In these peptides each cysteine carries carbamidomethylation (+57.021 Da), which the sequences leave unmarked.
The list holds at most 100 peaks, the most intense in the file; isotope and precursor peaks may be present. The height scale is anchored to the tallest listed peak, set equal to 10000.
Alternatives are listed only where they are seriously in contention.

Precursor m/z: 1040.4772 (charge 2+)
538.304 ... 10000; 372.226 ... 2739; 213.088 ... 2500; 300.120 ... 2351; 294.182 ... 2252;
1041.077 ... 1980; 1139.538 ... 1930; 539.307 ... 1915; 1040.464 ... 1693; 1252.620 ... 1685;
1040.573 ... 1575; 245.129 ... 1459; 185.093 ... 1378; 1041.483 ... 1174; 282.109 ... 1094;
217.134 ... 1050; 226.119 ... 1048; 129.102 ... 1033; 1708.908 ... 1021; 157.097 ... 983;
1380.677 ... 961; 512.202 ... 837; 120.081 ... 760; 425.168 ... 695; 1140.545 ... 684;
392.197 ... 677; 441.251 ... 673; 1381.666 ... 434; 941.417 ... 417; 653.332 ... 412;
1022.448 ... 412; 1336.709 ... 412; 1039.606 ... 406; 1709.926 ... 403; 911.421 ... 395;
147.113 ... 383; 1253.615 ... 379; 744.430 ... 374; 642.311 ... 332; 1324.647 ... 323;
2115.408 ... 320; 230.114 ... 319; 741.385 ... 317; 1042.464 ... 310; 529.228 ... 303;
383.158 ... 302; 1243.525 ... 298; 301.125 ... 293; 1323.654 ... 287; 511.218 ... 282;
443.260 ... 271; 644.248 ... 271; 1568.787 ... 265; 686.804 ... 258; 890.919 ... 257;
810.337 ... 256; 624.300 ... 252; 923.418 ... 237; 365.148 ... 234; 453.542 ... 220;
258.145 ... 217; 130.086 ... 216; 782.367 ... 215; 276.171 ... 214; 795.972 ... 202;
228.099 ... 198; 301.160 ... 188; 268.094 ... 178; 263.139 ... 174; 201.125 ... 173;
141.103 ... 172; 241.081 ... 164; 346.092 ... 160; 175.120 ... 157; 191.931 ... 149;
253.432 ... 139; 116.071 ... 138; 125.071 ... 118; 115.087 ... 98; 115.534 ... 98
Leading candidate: SPDPDSTGALVEEEDPFFK
Reliability: high
Elemental formula: C92H134N20O35; Calculated mass: 2078.9320 Da; Error: +3.7 ppm; Protein: Pigment epithelium-derived factor (SERPINF1, P36955); Protein's organism: Homo sapiens; Observed mass: 2078.940 Da
Marked peaks:
| m/z | ion |
|---|---|
| 538.304 | y4 |
| 213.088 | int(PD) |
| 300.120 | b3 |
| 294.182 | y2 |
| 1139.538 | y9 |
| 539.307 | y4 iso1 |
| 1252.620 | y10 |
| 245.129 | int(PF) |
| 185.093 | b2 |
| 282.109 | b3-H2O |
| 217.134 | int(PF-CO) |
| 129.102 | y1-H2O |
| 157.097 | a2 |
| 1380.677 | y12 |
| 512.202 | b5 |
| 120.081 | F immonium |
| 425.168 | int(PDPD) |
| 1140.545 | y9 iso1 |
| 392.197 | int(PFF) |
| 441.251 | y3 |
| 941.417 | b10 |
| 653.332 | y5 |
| 1022.448 | y8-H2O |
| 911.421 | y7 |
| 147.113 | y1 |
| 1253.615 | y10 iso1 |
| 1324.647 | y11 iso1 |
| 230.114 | int(TGA) |
| 529.228 | int(PDSTGA) |
| 301.125 | b3 iso1 |
| 1323.654 | y11 |
| 890.919 | y16^2+ |
| 810.337 | b9-H2O |
| 923.418 | b10-H2O |
| 130.086 | y1-NH3 |
| 782.367 | y6 |
| 276.171 | y2-H2O |

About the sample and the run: In terms of species, the sample is from Homo sapiens. Note that fragmentation was by HCD.